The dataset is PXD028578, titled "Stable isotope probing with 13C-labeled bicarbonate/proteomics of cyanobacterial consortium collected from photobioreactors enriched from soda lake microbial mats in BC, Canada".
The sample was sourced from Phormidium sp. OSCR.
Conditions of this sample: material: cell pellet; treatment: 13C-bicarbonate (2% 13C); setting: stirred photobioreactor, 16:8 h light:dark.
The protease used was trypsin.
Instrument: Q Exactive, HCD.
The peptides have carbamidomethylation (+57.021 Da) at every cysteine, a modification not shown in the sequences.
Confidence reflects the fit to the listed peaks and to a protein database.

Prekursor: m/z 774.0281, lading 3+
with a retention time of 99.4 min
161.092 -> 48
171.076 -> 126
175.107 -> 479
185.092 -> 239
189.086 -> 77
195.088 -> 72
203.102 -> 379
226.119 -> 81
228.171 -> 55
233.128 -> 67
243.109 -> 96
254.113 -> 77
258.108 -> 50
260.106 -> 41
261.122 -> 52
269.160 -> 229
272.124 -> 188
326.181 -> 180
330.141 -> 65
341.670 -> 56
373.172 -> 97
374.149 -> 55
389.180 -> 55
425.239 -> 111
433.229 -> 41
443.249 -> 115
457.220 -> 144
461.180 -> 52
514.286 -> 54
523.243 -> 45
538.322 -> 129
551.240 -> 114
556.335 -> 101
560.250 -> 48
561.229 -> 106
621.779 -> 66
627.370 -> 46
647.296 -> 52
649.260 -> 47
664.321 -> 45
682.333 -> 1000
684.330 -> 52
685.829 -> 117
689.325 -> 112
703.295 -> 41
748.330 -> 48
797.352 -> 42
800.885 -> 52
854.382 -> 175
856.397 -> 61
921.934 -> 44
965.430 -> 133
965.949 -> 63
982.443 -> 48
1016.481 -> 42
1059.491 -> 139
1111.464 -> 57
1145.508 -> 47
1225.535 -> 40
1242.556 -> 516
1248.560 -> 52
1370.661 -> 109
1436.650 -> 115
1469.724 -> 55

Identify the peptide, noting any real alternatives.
{"TTSTSNQMVKPYQGDPQMGHL": "confident, 99%"}

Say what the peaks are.
161.09  int TS-CO
171.08  int TS-H2O
175.11  a2
185.09  b2-H2O
189.09  int TS
195.09  int GH
203.10  b2
226.12  int PQ
228.17  int VK
233.13  int PY-CO
243.11  int NQ
260.11  int QM
261.12  int PY
269.16  y2
272.12  b3-H2O
326.18  y3
330.14  int SNQ
341.67  y6++
373.17  b4-H2O
374.15  int NQM
389.18  int PYQ
457.22  y4
461.18  int SNQM
551.24  int PQMGH
561.23  int PYQGD
621.78  y11++
682.33  y6
685.83  y12++
703.30  b7-NH3
797.35  y7
800.89  y14++
854.38  y8
856.40  y15-NH3++
921.93  y16++
982.44  y9
1059.49  y19++
1145.51  y10
1225.54  y11-NH3
1242.56  y11
1370.66  y12
1469.72  y13

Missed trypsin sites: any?
None were missed.

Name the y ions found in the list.
y2, y3, y4, y6, y7, y8, y9, y10, y11, y12, y13, y14, y16 and y19.

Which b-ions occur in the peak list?
b2.

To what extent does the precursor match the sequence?
The computed m/z is 774.0281; the error is therefore 0.0 ppm.